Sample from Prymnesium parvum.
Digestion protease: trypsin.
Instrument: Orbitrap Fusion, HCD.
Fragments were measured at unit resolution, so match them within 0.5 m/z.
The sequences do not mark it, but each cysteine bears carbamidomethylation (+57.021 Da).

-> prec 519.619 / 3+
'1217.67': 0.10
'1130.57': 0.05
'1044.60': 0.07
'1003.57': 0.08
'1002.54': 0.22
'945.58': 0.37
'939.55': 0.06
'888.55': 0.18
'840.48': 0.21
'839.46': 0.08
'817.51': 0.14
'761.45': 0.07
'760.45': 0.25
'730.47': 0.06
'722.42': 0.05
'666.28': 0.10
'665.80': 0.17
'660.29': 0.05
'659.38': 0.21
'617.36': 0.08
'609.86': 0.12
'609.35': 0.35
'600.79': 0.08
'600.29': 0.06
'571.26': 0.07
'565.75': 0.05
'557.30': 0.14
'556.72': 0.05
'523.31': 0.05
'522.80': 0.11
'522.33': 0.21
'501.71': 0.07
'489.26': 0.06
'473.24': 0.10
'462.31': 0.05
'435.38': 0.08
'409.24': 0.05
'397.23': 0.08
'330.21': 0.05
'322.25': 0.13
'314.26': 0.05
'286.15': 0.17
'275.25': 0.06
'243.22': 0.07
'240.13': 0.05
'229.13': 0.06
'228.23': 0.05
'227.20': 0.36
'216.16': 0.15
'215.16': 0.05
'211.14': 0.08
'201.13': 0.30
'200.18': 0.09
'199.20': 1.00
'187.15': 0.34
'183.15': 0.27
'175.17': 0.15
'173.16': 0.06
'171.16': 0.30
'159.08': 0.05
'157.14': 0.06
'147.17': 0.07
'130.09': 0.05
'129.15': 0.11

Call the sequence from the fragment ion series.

The precursor sits at m/z 519.619 with charge 3+, so the neutral mass is 1555.835 Da.

y ladder (C-terminus first), start = water + proton (19.018):
y1 175.17: +156.15 = R
y2 322.25: +147.08 = F
y3 435.38: +113.13 = L/I
y4 522.33: +86.95 = S
y5 659.38: +137.05 = H
y6 760.45: +101.07 = T
y7 888.55: +128.10 = K/Q
y8 1002.54: +113.99 = N
y9 1130.57: +128.03 = K/Q
y10 1217.67: +87.10 = S
Whole peptide (MH+) minus the last y ion: 339.17 = a gap (residues unknown)

That gives <339.17>S(K/Q)N(K/Q)THSLFR; these steps do not settle the rest. L = Leu or Ile.

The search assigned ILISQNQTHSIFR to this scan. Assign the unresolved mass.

Gap 339.17 -> ILI (339.252)
Peptide mass: 1555.847 Da (calculated).

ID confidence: very high
Peaks accounted for:
a2 199.20
b2 227.20
y10 2+ 609.35
y6 760.45
y8 1002.54
y5 659.38
y4 522.33
y7 888.55
y11 2+ 665.80
y1 175.17
y2 322.25
y10 1217.67
y8 isotope 1003.57
y3 435.38
y6 isotope 761.45
y8 2+ 501.71
y10-H2O 2+ 600.29
y1-H2O 157.14
b4-H2O 409.24
y9 2+ 565.75
y5 isotope 660.29
y5 2+ 330.21
y12 2+ 722.42
y9 1130.57